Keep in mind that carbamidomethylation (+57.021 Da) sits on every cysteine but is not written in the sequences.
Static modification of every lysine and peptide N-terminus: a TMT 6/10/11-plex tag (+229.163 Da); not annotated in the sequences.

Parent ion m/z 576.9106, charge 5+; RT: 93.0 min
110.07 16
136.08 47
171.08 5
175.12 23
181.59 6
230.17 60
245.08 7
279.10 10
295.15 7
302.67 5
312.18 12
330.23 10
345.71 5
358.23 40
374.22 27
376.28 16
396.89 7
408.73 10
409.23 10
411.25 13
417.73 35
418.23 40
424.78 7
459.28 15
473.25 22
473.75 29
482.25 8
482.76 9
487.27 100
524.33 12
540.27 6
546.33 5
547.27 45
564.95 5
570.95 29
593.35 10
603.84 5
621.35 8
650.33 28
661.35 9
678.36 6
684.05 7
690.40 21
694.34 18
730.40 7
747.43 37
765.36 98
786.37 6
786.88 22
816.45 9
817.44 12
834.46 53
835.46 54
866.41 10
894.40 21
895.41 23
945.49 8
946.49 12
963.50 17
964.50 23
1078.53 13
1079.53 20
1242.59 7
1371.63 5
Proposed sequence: MADFHKEELDDQDKDK
Probability: 90%
PTMs: only the fixed ones
Formula: C114[13C]16H206N26[15N]4O40S
Precursor error: +0.7 ppm
Share of listed intensity explained: 15%
Bond coverage: 9 of 15
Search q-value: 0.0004
Species: Sus scrofa
Measured neutral mass: 2879.517 Da
Ion assignments:
- 230.17: whole tag
- 547.27: b3
- 694.34: b4
- 110.07: immonium H
- 376.28: y1
- 661.35: y7++
- 424.78: y3++
- 684.05: y11+++
- 396.89: b6+++
- 546.33: y5++
- 603.84: y6++

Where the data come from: Derived from Sus scrofa domesticus. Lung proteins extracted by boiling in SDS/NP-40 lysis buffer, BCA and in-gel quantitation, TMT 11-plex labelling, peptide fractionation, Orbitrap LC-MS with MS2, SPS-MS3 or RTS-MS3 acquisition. Experimental condition: material: lung tissue; tmt mix: control and hydrogen sulfide inhalation lung samples; fraction: fraction 4. The protease used was trypsin. Precursors were fragmented using HCD; instrument: Orbitrap Fusion Lumos.